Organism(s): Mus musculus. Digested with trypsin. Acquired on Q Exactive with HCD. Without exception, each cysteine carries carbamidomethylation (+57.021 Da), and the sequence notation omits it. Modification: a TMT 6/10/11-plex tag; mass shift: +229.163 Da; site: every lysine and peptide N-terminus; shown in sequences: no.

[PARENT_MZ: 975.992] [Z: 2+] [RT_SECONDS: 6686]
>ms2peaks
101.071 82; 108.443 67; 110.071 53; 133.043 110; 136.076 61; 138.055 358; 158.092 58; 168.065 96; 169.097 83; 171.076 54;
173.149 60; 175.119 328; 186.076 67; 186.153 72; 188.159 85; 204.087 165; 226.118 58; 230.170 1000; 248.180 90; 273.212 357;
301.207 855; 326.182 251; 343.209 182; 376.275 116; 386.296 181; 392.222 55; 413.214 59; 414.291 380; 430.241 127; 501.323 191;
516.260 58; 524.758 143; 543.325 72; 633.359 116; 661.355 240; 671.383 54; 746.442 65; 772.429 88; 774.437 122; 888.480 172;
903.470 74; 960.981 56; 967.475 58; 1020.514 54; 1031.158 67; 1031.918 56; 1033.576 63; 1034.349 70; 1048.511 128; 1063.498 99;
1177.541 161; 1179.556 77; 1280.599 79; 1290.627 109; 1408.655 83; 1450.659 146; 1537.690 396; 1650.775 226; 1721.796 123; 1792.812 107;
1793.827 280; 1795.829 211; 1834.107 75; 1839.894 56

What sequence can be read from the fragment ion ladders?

Neutral precursor mass: 1949.969 Da, from m/z 975.992 at charge 2+.

Reading from the C-terminal end, the y series starts at water plus a proton (19.018):
y1 175.119: +156.101 = R
y3 343.209: +168.090 = maybe A + P; order not shown
y4 430.241: +87.032 = S
y5 543.325: +113.084 = L/I
y6 671.383: +128.058 = Q
y7 772.429: +101.046 = T
y8 903.470: +131.041 = M
y9 1063.498: +160.028 = C(+57.02)
y10 1177.541: +114.043 = N
y11 1290.627: +113.086 = L/I
y12 1450.659: +160.032 = C(+57.02)
y13 1537.690: +87.031 = S
y14 1650.775: +113.085 = L/I
Going from the last y ion to the whole peptide (MH+): 300.20 = A with the terminal +229.16

Reading from the N-terminal end, the b series starts at a proton (1.007):
b1 301.207: +300.200 = A with the terminal +229.16
b2 414.291: +113.084 = L/I
b3 501.323: +87.032 = S
b4 661.355: +160.032 = C(+57.02)
b5 774.437: +113.082 = L/I
b6 888.480: +114.043 = N
b7 1048.511: +160.031 = C(+57.02)
b8 1179.556: +131.045 = M
b9 1280.599: +101.043 = T
b10 1408.655: +128.056 = Q

So far the sequence reads ALSCLNCMTQLS[168.090 Da]R, with masses in place of the unread parts. Each L may be isoleucine.

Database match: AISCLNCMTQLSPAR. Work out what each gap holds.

168.090 Da is PA, whose residues add up to 168.090.
Its calculated mass is 1949.969 Da, and the precursor gives 1949.969.

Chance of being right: 0.99
Fragment annotation:
  101.071 imm Q
  133.043 imm C(cam)
  158.092 y1-NH3
  169.097 internal-PA
  175.119 y1
  230.170 tag ion
  273.212 a1
  301.207 b1
  326.182 y3-NH3
  343.209 y3
  386.296 a2
  413.214 y4-NH3
  414.291 b2
  430.241 y4
  501.323 b3
  543.325 y5
  633.359 a4
  661.355 b4
  671.383 y6
  746.442 a5
  772.429 y7
  774.437 b5
  888.480 b6
  903.470 y8
  967.475 precursor-NH3^2
  1020.514 a7
  1048.511 b7
  1063.498 y9
  1177.541 y10
  1179.556 b8
  1280.599 b9
  1290.627 y11
  1408.655 b10
  1450.659 y12
  1537.690 y13
  1650.775 y14